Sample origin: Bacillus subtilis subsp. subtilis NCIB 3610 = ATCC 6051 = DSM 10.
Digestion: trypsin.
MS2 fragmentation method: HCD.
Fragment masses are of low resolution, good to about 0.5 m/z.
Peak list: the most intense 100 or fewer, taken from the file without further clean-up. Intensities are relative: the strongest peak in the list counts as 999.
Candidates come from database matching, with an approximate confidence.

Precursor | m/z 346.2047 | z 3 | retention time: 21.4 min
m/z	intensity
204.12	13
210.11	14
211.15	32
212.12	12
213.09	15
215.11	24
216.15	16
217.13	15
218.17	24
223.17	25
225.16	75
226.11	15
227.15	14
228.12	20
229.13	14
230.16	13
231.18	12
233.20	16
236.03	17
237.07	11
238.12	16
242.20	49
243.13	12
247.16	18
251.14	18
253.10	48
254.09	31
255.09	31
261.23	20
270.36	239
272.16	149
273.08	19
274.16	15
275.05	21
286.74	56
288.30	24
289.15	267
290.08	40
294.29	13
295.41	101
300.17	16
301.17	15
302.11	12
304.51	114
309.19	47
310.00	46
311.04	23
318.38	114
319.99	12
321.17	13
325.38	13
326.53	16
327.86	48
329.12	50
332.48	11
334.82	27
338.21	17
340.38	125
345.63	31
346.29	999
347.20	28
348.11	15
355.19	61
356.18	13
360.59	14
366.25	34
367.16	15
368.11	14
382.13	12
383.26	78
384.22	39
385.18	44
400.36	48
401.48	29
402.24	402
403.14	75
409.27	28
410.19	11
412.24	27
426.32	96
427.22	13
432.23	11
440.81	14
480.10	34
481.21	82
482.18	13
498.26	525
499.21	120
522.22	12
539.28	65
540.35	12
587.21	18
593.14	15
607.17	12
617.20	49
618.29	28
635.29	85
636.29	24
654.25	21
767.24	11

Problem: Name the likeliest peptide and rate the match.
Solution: RLLDHINR
Confidence in the match: 0.99

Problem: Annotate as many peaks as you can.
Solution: 242.20 is a2; 270.36 is y4²⁺; 272.16 is y2-NH3; 289.15 is y2; 309.19 is b5-H2O²⁺; 318.38 is b5²⁺; 327.86 is y5²⁺; 340.38 is precursor-H2O³⁺; 355.19 is a3; 383.26 is b3; 385.18 is y3-NH3; 402.24 is y3; 403.14 is y3 iso1; 498.26 is b4; 499.21 is b4 iso1; 539.28 is y4; 540.35 is y4 iso1; 635.29 is b5

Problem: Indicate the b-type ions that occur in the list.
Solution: b3, b4 and b5.